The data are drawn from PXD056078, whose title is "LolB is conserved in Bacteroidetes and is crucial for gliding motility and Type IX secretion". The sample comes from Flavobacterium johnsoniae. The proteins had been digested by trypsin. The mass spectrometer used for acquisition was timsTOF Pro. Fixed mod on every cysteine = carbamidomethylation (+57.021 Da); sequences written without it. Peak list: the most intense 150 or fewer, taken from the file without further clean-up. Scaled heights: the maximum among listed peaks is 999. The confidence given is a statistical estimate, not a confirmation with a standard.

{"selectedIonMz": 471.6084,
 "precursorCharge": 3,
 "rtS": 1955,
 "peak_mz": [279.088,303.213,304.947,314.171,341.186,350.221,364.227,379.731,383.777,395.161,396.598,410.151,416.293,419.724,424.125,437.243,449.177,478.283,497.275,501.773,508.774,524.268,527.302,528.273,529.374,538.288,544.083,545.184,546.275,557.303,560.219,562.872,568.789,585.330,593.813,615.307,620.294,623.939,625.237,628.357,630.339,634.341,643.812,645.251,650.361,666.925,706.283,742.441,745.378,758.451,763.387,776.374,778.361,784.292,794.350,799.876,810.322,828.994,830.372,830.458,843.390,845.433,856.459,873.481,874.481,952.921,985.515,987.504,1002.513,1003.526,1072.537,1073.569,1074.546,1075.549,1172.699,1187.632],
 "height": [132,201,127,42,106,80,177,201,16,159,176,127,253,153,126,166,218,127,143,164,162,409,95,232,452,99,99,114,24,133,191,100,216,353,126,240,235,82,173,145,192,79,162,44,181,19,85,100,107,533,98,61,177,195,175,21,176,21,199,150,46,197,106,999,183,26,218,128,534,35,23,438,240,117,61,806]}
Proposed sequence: IILAEDNDILRK (0.99)
Modifications: none; Molecular formula: C62H109N17O20; Calculated mass: 1411.8035 Da; Mass error: -0.1 ppm; Backbone bonds with an ion: 9 of 11; Protein match: Response regulator receiver protein (Fjoh_3924, A5FCY9); Position in protein: 3-14; Species: Flavobacterium johnsoniae; Neutral mass: 1411.803 Da; Order not shown by the fragments: N7-D8, R11-K12
Fragment matches: 303.213 is y_2 | 416.293 is y_3 | 529.374 is y_4 | 758.451 is y_6 | 379.731 is y_6++ | 873.481 is y_7 | 437.243 is y_7++ | 1002.513 is y_8 | 501.773 is y_8++ | 1073.569 is y_9 | 593.813 is y_10++ | 650.361 is y_11++ | 856.459 is y_7-NH3 | 528.273 is y_9-H2O++ | 314.171 is internal LAE | 874.481 is y_7 isotope